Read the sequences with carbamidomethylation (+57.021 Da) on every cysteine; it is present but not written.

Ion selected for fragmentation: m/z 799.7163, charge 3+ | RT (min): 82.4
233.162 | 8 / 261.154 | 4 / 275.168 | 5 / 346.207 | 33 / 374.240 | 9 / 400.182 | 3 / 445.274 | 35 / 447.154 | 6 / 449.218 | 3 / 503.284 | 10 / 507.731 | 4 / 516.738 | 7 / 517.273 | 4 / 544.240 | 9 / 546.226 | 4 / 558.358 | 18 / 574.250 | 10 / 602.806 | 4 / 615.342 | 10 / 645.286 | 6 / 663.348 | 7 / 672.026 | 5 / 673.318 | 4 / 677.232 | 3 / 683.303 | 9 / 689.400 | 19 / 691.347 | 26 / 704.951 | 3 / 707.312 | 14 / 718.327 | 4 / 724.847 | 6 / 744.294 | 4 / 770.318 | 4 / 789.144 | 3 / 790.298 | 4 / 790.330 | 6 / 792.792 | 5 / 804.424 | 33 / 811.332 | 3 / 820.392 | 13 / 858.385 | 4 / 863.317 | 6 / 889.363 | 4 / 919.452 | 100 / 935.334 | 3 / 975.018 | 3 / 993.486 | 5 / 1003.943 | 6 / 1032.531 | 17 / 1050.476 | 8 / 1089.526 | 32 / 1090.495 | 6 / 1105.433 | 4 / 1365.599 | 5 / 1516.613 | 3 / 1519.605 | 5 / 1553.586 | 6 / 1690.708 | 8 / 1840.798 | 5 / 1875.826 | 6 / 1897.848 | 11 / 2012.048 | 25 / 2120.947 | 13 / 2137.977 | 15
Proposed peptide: FIIEGMEETGSNGLDDMIVAQK 0.99
Mods: none | Elemental formula: C102H165N25O37S2 | Backbone bonds with an ion: 15 of 21 | Residues whose order the peaks leave open: F1-I2, G5-M6, G10-G13, Q21-K22
Peak annotations: 233.16 a2, 261.15 b2, 275.17 y2, 346.21 y3, 374.24 b3, 400.18 int(NGLD), 445.27 y4, 447.15 int(EGME), 503.28 b4, 558.36 y5, 663.35 a6, 689.40 y6, 691.35 b6, 724.85 y14++, 804.42 y7, 820.39 b7, 919.45 y8, 1003.94 y19-NH3++, 1032.53 y9, 1050.48 b9, 1365.60 b13, 1690.71 b16-H2O

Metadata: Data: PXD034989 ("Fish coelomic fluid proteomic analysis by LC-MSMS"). Digested with trypsin. Mass spectrometer: timsTOF Pro.